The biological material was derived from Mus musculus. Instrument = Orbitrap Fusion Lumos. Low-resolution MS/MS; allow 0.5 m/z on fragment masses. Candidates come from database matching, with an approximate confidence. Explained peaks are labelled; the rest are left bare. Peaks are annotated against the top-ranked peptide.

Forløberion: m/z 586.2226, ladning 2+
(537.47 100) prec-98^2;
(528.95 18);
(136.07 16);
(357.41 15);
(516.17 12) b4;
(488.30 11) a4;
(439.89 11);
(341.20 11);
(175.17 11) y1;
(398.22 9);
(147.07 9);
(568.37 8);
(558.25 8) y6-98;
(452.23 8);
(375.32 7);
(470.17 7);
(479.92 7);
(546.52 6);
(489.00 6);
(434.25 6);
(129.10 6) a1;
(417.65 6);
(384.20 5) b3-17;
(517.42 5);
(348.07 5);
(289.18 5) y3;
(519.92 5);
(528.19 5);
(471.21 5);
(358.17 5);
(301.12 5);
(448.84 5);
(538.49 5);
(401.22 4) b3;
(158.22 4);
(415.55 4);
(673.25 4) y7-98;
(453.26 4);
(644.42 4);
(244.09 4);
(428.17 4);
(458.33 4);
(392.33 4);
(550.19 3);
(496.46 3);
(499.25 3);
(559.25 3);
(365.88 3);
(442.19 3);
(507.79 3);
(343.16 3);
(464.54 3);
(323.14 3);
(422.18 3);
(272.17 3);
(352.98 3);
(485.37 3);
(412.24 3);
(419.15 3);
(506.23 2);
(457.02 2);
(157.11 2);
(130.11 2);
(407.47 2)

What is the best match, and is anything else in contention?
REDDAES(+79.97)GGR 99%

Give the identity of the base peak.
The signal at m/z 537.47 corresponds to prec-98^2, namely the whole peptide after loss of phosphoric acid.

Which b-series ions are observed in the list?
b3 and b4.

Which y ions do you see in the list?
y1 and y3.